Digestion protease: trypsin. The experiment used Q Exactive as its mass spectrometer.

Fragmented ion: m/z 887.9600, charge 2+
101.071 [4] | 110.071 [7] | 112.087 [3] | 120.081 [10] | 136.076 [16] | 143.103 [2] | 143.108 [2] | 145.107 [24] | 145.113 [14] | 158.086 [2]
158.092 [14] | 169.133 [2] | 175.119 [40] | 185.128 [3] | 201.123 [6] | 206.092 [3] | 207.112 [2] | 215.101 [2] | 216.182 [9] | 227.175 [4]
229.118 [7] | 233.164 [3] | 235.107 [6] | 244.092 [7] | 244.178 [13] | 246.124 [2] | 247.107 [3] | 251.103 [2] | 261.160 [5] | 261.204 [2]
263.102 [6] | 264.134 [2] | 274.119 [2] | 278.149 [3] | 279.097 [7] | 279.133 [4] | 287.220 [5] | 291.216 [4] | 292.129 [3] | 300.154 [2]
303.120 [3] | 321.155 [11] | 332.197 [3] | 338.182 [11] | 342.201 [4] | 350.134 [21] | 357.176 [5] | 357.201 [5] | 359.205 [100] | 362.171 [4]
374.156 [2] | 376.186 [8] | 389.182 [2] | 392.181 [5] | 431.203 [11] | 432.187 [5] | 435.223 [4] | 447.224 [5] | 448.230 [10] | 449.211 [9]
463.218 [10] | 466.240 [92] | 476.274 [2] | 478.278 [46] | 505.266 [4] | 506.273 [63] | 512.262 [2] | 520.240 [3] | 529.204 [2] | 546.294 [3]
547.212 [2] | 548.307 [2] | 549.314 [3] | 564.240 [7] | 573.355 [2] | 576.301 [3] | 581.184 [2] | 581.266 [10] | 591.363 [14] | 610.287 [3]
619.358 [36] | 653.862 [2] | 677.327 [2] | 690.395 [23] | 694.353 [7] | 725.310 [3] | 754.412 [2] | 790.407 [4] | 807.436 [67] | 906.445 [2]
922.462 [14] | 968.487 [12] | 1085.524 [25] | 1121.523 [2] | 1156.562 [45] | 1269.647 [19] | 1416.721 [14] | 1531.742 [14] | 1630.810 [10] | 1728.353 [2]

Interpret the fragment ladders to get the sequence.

Precursor (2+) at m/z 887.9600: neutral mass 1773.905 Da.

y ions read from the C-terminal end; the starting point is water plus a proton (19.018):
y1 175.119: +156.101 = R
y2 338.182: +163.063 = Y
y3 466.240: +128.058 = Q
y4 581.266: +115.026 = D
y5 694.353: +113.087 = L/I
y6 807.436: +113.083 = L/I
y7 922.462: +115.026 = D
y8 1085.524: +163.062 = Y
y9 1156.562: +71.038 = A
y10 1269.647: +113.085 = L/I
y11 1416.721: +147.074 = F
y12 1531.742: +115.021 = D
Going from the last y ion to the whole peptide (MH+): 243.17 = V with the terminal +144.10

We read the b series from the N-terminus, starting from a proton (1.007):
b1 244.178: +243.171 = V with the terminal +144.10
b2 359.205: +115.027 = D
b3 506.273: +147.068 = F
b4 619.358: +113.085 = L/I
b5 690.395: +71.037 = A
b7 968.487: +278.092 = a gap consistent with D + Y, or F + M, or M + M(+15.99)

Answer: the peptide is [iTRAQ4plex]-VDFLAYDILDQYR, with calculated mass 1773.906 Da. Note that the steps do not separate L from I.

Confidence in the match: almost certain, 99%
Peak identities:
y1	175.119
y2	338.182
y3	466.240
y4	581.266
y5	694.353
y6	807.436
y7	922.462
y8	1085.524
y9	1156.562
y10	1269.647
y11	1416.721
y12	1531.742
b1	244.178
b2	359.205
b3	506.273
b4	619.358
b5	690.395
b7	968.487
y1-17	158.092
y2-17	321.155
y3-18	448.230
y3-17	449.211
y4-17	564.240
y5-17	677.327
y6-17	790.407
a1	216.182
a3	478.278
a4	591.363
int. LA	185.128
int. DI-28	201.123
int. AY-28	207.112
int. IL	227.175
int. DI	229.118
int. FL-28	233.164
int. AY	235.107
int. DQ	244.092
int. YD-28	251.103
int. FL	261.160
int. DF	263.102
int. QY-28	264.134
int. YD	279.097
int. QY	292.129
int. FLA	332.197
int. DIL	342.201
int. AYD	350.134
int. LDQ	357.176
int. DFL	376.186
int. YDI	392.181
int. DFLA	447.224
int. LAYD	463.218
int. YDIL	505.266
int. LDQY	520.240
immonium Q	101.071
immonium R-17	112.087
immonium F	120.081
immonium Y	136.076